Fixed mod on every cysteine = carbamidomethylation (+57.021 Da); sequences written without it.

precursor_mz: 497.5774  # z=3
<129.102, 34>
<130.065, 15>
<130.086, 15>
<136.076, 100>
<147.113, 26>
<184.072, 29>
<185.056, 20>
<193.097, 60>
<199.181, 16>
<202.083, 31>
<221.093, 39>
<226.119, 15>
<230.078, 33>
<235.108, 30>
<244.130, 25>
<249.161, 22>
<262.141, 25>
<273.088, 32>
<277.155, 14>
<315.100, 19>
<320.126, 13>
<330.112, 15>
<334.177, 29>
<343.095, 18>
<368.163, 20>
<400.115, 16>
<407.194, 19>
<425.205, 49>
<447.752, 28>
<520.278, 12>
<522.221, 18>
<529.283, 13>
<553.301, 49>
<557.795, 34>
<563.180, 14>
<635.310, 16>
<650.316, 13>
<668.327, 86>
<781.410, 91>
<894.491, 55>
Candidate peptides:
  NDFGYLIDKYDK 50%
  NDFGYIIDKYDK 50%
These differ only by I and L, which have the same mass.
Precursor neutral mass: 1489.710 Da
Annotation for the leading candidate: 147.113 = y1 +K; 262.141 = y2 +D; 425.205 = y3 +Y; 553.301 = y4 +K; 277.155 = y4^2+; 668.327 = y5 +D; 781.410 = y6 +I; 894.491 = y7 +L; 447.752 = y7^2+; 529.283 = y8^2+ +Y; 557.795 = y9^2+ +G; 230.078 = b2 +ND; 129.102 = y1-H2O; 130.086 = y1-NH3; 244.130 = y2-H2O; 407.194 = y3-H2O; 650.316 = y5-H2O; 520.278 = y8-H2O^2+; 202.083 = a2; 193.097 = int GY-CO; 221.093 = int GY; 320.126 = int DFG; 334.177 = int GYL; 368.163 = int FGY; 522.221 = int DKYD; 136.076 = Y immonium

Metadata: Organism of origin: Fusobacterium nucleatum subsp. nucleatum ATCC 23726. The sample: strain: ATCC 23726. Enzyme: trypsin. Instrument: Orbitrap Fusion (fragmentation by HCD).